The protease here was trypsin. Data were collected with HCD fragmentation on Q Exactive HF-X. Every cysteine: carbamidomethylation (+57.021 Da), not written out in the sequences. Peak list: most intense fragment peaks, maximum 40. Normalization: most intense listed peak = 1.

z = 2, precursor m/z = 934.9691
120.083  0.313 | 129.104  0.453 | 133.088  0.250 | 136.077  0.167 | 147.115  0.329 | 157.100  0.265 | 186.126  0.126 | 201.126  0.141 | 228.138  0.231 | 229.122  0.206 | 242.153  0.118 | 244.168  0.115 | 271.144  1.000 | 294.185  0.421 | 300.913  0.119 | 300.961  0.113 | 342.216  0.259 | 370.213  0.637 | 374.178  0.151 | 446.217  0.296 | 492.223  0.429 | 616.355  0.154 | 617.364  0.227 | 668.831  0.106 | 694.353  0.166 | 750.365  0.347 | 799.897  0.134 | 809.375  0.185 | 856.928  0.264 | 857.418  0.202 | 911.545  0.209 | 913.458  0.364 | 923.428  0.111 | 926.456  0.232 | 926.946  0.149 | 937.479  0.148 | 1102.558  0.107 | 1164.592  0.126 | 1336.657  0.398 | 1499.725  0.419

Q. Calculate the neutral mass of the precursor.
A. 1867.924 Da [(m/z − 1.00728) × 2].

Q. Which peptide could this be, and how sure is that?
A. (carb)-INVYGDNLKDAAEEFK - strong

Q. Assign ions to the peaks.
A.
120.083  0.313 Imm-F | 129.104  0.453 a1 | 133.088  0.250 n/a | 136.077  0.167 Imm-Y | 147.115  0.329 y1 | 157.100  0.265 b1 | 186.126  0.126 n/a | 201.126  0.141 n/a | 228.138  0.231 internal NL | 229.122  0.206 n/a | 242.153  0.118 n/a | 244.168  0.115 n/a | 271.144  1.000 b2 | 294.185  0.421 y2 | 300.913  0.119 n/a | 300.961  0.113 n/a | 342.216  0.259 a3 | 370.213  0.637 b3 | 374.178  0.151 n/a | 446.217  0.296 n/a | 492.223  0.429 n/a | 616.355  0.154 n/a | 617.364  0.227 n/a | 668.831  0.106 y12(2+) | 694.353  0.166 y6 | 750.365  0.347 y13(2+) | 799.897  0.134 y14(2+) | 809.375  0.185 y7 | 856.928  0.264 y15(2+) | 857.418  0.202 n/a | 911.545  0.209 n/a | 913.458  0.364 n/a | 923.428  0.111 n/a | 926.456  0.232 p-NH3(2+) | 926.946  0.149 n/a | 937.479  0.148 y8 | 1102.558  0.107 n/a | 1164.592  0.126 y10 | 1336.657  0.398 y12 | 1499.725  0.419 y13

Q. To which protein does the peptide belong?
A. YtxH domain-containing protein (RAK27_12110, A0AAW9JV24, Carnobacterium maltaromaticum), residues 85 to 100.

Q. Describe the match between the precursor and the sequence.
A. From the calculated m/z, 934.9549, an error of +15.2 ppm follows.

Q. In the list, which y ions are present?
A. y1, y2, y6, y7, y8, y10, y12, y13, y14 and y15.